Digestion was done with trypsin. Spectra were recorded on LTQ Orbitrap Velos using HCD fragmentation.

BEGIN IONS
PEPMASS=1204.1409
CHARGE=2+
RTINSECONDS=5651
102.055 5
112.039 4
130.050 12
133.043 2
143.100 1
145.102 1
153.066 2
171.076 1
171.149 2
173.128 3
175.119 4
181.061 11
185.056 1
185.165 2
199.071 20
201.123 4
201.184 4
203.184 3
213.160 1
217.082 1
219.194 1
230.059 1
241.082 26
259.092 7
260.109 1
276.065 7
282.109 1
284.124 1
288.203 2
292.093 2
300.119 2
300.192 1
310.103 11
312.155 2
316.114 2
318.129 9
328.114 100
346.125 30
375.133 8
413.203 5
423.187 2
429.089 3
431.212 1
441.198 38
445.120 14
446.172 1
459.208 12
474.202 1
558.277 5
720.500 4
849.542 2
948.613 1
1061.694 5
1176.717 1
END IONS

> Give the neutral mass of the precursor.
Taking the proton mass 1.00728 off the m/z and then multiplying by 2 gives 2406.267 Da.

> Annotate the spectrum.
175.119 (y1), 288.203 (y2), 720.500 (y3), 849.542 (y4), 948.613 (y5), 1061.694 (y6), 1176.717 (y7), 130.050 (b1), 259.092 (b2), 346.125 (b3), 459.208 (b4), 558.277 (b5), 241.082 (b2-18), 328.114 (b3-18), 441.198 (b4-18), 102.055 (a1), 318.129 (a3), 431.212 (a4), 173.128 (int SL-28), 185.165 (int LV-28), 199.071 (int ES-18), 201.123 (int SL), 213.160 (int LV), 217.082 (int ES), 260.109 (int VC[+57.0215]), 276.065 (int C[+57.0215]D), 300.192 (int SLV), 316.114 (int AED), 375.133 (int VC[+57.0215]D), 446.172 (int C[+57.0215]DVA), 474.202 (int VVC[+57.0215]D), 133.043 (C(cam) immonium)

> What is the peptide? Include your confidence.
- [+42.0106]-SESLVVC[+57.0215]DVAEDLVEK[+304.2054]LR [almost certain]

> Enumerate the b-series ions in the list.
b1, b2, b3, b4 and b5.